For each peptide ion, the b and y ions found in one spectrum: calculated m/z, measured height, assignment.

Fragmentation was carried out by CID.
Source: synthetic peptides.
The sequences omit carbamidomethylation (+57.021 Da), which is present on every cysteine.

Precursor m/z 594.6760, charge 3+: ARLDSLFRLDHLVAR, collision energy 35
mz[175.119] = 10 <y1>
mz[228.146] = 9 <b2>
mz[229.658] = 6 <y4^2>
mz[246.156] = 5 <y2>
mz[272.148] = 4 <b5^2>
mz[298.187] = 7 <y5^2>
mz[328.690] = 3 <b6^2>
mz[341.230] = 4 <b3>
mz[345.224] = 9 <y3>
mz[355.701] = 2 <y6^2>
mz[402.224] = 3 <b7^2>
mz[412.243] = 6 <y7^2>
mz[456.257] = 100 <b4>
mz[458.309] = 20 <y4>
mz[480.275] = 67 <b8^2>
mz[490.293] = 7 <y8^2>
mz[536.817] = 25 <b9^2>
mz[543.289] = 13 <b5>
mz[563.828] = 15 <y9^2>
mz[595.367] = 6 <y5>
mz[620.370] = 6 <y10^2>
mz[656.373] = 24 <b6>
mz[662.860] = 51 <b11^2>
mz[663.886] = 94 <y11^2>
mz[710.394] = 22 <y6>
mz[719.402] = 26 <b12^2>
mz[721.399] = 17 <y12^2>
mz[768.936] = 55 <b13^2>
mz[777.941] = 82 <y13^2>
mz[803.441] = 18 <b7>
mz[804.454] = 65 <b14^2>
mz[823.478] = 19 <y7>
mz[959.542] = 1 <b8>
mz[1187.653] = 3 <b10>

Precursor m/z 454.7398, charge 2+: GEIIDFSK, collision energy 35
mz[187.071] = 35 <b2>
mz[234.145] = 2 <y2>
mz[300.155] = 36 <b3>
mz[361.708] = 34 <y6^2>
mz[381.213] = 4 <y3>
mz[413.239] = 15 <b4>
mz[426.229] = 23 <y7^2>
mz[496.240] = 31 <y4>
mz[528.266] = 3 <b5>
mz[609.324] = 91 <y5>
mz[675.335] = 2 <b6>
mz[722.408] = 100 <y6>
mz[762.367] = 2 <b7>

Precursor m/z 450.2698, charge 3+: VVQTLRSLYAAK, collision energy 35
mz[199.144] = 7 <b2>
mz[327.203] = 1 <b3>
mz[349.221] = 1 <b6^2>
mz[404.737] = 2 <y7^2>
mz[511.803] = 10 <y9^2>
mz[566.330] = 4 <b10^2>
mz[575.833] = 100 <y10^2>
mz[625.367] = 11 <y11^2>

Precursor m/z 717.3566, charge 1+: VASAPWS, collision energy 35
mz[292.129] = 3 <y2>
mz[389.182] = 100 <y3>
mz[426.235] = 5 <b5>
mz[460.219] = 6 <y4>
mz[547.251] = 5 <y5>
mz[612.314] = 12 <b6>
mz[618.288] = 6 <y6>

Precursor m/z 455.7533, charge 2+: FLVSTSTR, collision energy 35
mz[175.119] = 1 <y1>
mz[261.160] = 52 <b2>
mz[276.167] = 2 <y2>
mz[325.677] = 3 <y6^2>
mz[360.228] = 20 <b3>
mz[363.199] = 5 <y3>
mz[382.219] = 1 <y7^2>
mz[447.260] = 16 <b4>
mz[464.246] = 8 <y4>
mz[548.308] = 2 <b5>
mz[551.278] = 45 <y5>
mz[650.347] = 100 <y6>
mz[763.431] = 3 <y7>

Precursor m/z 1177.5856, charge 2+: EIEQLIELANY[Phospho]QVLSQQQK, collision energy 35
mz[372.177] = 2 <b3>
mz[403.230] = 5 <y3>
mz[500.235] = 4 <b4>
mz[531.289] = 8 <y4>
mz[601.284] = 7 <y9^2>
mz[613.319] = 12 <b5>
mz[618.321] = 100 <y5>
mz[726.403] = 16 <b6>
mz[731.405] = 57 <y6>
mz[830.473] = 24 <y7>
mz[855.446] = 23 <b7>
mz[871.430] = 2 <y14^2>
mz[927.972] = 7 <y15^2>
mz[958.532] = 37 <y8>
mz[968.530] = 29 <b8>
mz[992.001] = 2 <y16^2>
mz[1039.567] = 31 <b9>
mz[1056.522] = 6 <y17^2>
mz[1113.064] = 4 <y18^2>
mz[1153.610] = 7 <b10>
mz[1201.561] = 17 <y9>
mz[1315.604] = 82 <y10>
mz[1386.641] = 78 <y11>
mz[1396.640] = 25 <b11>
mz[1499.725] = 41 <y12>
mz[1524.698] = 10 <b12>
mz[1623.767] = 39 <b13>
mz[1628.768] = 29 <y13>
mz[1736.851] = 64 <b14>
mz[1741.852] = 11 <y14>
mz[1823.883] = 8 <b15>
mz[1854.936] = 1 <y15>
mz[1951.941] = 7 <b16>

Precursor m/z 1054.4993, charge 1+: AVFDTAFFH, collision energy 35
mz[303.145] = 5 <y2>
mz[318.181] = 2 <b3>
mz[433.208] = 9 <b4>
mz[450.214] = 40 <y3>
mz[521.251] = 13 <y4>
mz[534.256] = 11 <b5>
mz[605.293] = 43 <b6>
mz[622.298] = 64 <y5>
mz[737.325] = 20 <y6>
mz[752.361] = 100 <b7>
mz[884.394] = 46 <y7>
mz[899.430] = 100 <b8>
mz[983.462] = 2 <y8>